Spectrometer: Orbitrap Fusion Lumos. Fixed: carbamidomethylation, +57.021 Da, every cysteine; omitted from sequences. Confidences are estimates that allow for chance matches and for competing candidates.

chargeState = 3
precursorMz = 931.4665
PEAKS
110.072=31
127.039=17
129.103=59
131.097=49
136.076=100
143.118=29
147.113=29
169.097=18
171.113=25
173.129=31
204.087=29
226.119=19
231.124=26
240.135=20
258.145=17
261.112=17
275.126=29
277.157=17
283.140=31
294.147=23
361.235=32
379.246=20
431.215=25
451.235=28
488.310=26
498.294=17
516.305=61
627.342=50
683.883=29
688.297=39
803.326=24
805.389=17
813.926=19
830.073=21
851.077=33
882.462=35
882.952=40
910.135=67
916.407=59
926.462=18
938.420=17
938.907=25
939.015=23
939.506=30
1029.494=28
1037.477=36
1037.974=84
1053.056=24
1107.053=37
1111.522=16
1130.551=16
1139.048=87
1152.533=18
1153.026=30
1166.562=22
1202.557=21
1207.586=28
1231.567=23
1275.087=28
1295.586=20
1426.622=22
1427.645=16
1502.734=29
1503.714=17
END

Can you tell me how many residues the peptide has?
Peptide length = 25 residues.

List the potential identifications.
1) LKHHPGQIEAAAIMEHILDGSSYM[+15.9949]K: 99%

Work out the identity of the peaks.
147.113 y1
294.147 y2
688.297 y6
803.326 y7
916.407 y8
1029.494 y9
1166.562 y10
1295.586 y11
1426.622 y12
1139.048 y21++
1207.586 y22++
805.389 y22+++
851.077 y23+++
379.246 b3
516.305 b4
627.342 b12++
683.883 b13++
813.926 b15++
882.462 b16++
1053.056 b19++
129.103 y1-H2O
1107.053 y21-CH4SO++
361.235 b3-H2O
498.294 b4-H2O
488.310 a4
910.135 precursor-CH4SO+++
275.126 internal HH
283.140 internal PGQ
110.072 H immonium
136.076 Y immonium
882.952 b16++ isotope
1427.645 y12 isotope